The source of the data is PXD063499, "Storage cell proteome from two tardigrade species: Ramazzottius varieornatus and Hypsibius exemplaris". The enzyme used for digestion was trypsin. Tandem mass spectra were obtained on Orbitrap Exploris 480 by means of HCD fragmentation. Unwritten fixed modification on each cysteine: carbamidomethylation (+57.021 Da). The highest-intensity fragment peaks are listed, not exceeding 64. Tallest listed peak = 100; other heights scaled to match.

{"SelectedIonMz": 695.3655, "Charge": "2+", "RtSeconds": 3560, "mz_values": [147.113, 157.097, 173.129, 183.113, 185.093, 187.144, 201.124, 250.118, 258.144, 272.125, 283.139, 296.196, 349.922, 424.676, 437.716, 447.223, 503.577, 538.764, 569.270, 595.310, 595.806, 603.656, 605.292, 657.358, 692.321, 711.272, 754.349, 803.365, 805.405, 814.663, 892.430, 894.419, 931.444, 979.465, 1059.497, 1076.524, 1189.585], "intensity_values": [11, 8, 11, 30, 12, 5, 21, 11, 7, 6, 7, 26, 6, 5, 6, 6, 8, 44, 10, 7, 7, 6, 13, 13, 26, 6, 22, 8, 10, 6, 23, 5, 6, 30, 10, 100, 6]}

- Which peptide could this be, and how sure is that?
  VTLPSSLSGTNADK - 0.99

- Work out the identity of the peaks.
  y11 (1076.524), y11++ (538.764), y10 (979.465), b2-H2O (183.113), y7 (692.321), b3-H2O (296.196), y9 (892.430), b2 (201.124), y6 (605.292), internal-PS (185.093), a2 (173.129), y1 (147.113), y8 (805.405), y11-NH3 (1059.497), internal-PS-CO (157.097), y12++ (595.310), internal-LSG (258.144), y12 (1189.585), internal-PSS (272.125), y9-H2O++ (437.716), y4 (447.223)

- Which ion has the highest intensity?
  m/z 1076.524 is due to y11, that is, the last 11 residues (PSSLSGTNADK), charge 1+.